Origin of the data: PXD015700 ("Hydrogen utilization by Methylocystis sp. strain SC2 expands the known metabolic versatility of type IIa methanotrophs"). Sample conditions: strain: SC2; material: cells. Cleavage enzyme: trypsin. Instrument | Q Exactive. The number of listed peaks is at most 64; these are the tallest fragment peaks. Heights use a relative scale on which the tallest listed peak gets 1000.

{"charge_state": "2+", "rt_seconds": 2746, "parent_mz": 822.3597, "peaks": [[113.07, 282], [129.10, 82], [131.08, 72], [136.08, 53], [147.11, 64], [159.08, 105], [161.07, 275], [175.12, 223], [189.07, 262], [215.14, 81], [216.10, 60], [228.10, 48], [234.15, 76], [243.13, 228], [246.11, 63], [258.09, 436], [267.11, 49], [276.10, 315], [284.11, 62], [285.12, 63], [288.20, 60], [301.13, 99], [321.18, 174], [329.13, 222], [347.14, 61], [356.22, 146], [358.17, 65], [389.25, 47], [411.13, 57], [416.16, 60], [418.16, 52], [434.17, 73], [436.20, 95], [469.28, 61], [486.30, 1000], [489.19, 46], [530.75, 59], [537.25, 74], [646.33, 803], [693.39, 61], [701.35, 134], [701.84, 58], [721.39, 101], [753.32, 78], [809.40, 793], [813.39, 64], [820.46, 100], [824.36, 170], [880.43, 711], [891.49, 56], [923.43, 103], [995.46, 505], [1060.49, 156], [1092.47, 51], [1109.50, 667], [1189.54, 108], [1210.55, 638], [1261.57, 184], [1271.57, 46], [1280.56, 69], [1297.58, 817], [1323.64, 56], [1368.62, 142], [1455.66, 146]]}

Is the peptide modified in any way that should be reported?
Yes, modified as follows: carbamidomethylation on C11.

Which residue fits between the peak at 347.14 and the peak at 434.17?
The match is serine (S): gap 87.03, residue mass 87.03.

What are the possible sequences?
GMSASTNDAYC[+57.0215]PTLR
Confidence in the match: confident

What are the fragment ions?
486.30: y4; 1297.58: y11; 646.33: y5; 809.40: y6; 880.43: y7; 1109.50: y9; 1210.55: y10; 995.46: y8; 258.09: b3-H2O; 276.10: b3; 161.07: a2; 189.07: b2; 175.12: y1; 329.13: b4-H2O; 1455.66: y13; 1368.62: y12; 159.08: int. SA; 215.14: int. TL; 434.17: b5; 131.08: int. SA-CO; 1280.56: y11-NH3; 246.11: int. SAS; 469.28: y4-NH3; 347.14: b4; 216.10: int. TN; 288.20: y2; 416.16: b5-H2O; 136.08: Y immonium; 418.16: int. STND; 1092.47: y9-NH3; 228.10: int. SAS-H2O; 389.25: y3
Probable co-eluting peptide: LELVEHVASETDSSK/2 at m/z 822.41, with 147.11: y1; 234.15: y2; 243.13: b2; 321.18: y3; 356.22: b3; 436.20: y4; 537.25: y5; 721.39: b6; 753.32: y7; 820.46: b7; 824.36: y8; 891.49: b8; 923.43: y9; 1060.49: y10; 1189.54: y11; 1323.64: b12